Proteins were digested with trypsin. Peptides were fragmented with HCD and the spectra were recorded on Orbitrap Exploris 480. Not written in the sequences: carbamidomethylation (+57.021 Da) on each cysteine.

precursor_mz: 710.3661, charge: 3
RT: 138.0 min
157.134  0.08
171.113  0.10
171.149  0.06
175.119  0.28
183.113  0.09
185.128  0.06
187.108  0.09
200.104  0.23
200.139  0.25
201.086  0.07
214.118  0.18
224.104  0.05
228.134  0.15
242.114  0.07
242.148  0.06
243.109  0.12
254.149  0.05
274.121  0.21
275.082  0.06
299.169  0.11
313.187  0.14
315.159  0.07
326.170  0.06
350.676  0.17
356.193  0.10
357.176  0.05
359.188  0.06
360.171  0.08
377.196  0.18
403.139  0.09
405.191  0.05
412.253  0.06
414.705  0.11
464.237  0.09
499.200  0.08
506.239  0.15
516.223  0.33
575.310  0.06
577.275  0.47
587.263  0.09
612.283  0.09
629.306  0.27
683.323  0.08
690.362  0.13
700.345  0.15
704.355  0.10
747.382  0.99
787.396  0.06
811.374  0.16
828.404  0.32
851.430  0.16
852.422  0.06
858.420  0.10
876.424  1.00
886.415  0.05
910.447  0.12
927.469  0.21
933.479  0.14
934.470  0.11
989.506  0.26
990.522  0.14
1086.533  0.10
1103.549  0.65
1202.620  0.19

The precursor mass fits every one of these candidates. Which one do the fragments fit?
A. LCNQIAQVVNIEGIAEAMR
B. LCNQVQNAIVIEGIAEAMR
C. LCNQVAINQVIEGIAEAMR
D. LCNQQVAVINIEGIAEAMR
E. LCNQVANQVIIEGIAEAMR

A, i.e. LCNQIAQVVNIEGIAEAMR.

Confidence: firm
Identified fragments: internal-IA-CO 157.134 | internal-GI 171.113 | y1 175.119 | internal-IA 185.128 | internal-AQ 200.104 | internal-QV-CO 200.139 | internal-AE 201.086 | internal-VN 214.118 | internal-QV 228.134 | internal-QI 242.148 | internal-NQ 243.109 | b2 274.121 | internal-CN 275.082 | internal-AQV 299.169 | internal-QIA 313.187 | internal-NQI 356.193 | internal-NIE 357.176 | y3-H2O 359.188 | a3 360.171 | y3 377.196 | internal-CNQ 403.139 | internal-IAQV 412.253 | b4-NH3 499.200 | y4 506.239 | b4 516.223 | y5 577.275 | b5-NH3 612.283 | b5 629.306 | b6-NH3 683.323 | y6 690.362 | b6 700.345 | prec-H2O+++ 704.355 | y7 747.382 | b7-NH3 811.374 | b7 828.404 | y8-H2O 858.420 | y8 876.424 | b8-NH3 910.447 | b8 927.469 | y9 989.506 | y10-NH3 1086.533 | y10 1103.549 | y11 1202.620